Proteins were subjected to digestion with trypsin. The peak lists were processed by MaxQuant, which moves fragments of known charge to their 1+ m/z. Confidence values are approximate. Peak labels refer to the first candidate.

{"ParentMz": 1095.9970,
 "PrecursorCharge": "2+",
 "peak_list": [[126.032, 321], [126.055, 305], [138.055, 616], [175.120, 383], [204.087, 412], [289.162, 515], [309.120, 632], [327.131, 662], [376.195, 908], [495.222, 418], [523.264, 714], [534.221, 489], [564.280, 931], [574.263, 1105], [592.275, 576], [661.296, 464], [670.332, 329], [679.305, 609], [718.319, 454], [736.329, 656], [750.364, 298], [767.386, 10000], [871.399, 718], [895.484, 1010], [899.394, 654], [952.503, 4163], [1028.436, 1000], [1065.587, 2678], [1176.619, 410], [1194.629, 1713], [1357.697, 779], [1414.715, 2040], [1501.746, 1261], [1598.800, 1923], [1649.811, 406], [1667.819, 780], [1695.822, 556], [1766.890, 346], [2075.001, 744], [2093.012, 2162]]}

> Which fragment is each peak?
y1 175.120; y3 289.162; b4-H2O 309.120; b4 327.131; y4 376.195; b6-H3PO4 495.222; y5 523.264; int PSGYE 534.221; b7-H3PO4 592.275; y6 670.332; b8-H3PO4 679.305; b9-H3PO4 736.329; y7-NH3 750.364; y7 767.386; y8 895.484; b10-H3PO4 899.394; y9 952.503; b11-H3PO4 1028.436; y10 1065.587; y11-H2O 1176.619; y11 1194.629; y12 1357.697; y13 1414.715; y14 1501.746; y15 1598.800; y16-H3PO4 1667.819; y17-H3PO4 1766.890

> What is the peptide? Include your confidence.
- [Gln->pyro-Glu]-QGGTVS[Phospho]PSGYELGKPFFSGGR, confident, 99%

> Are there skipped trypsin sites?
The peptide contains none.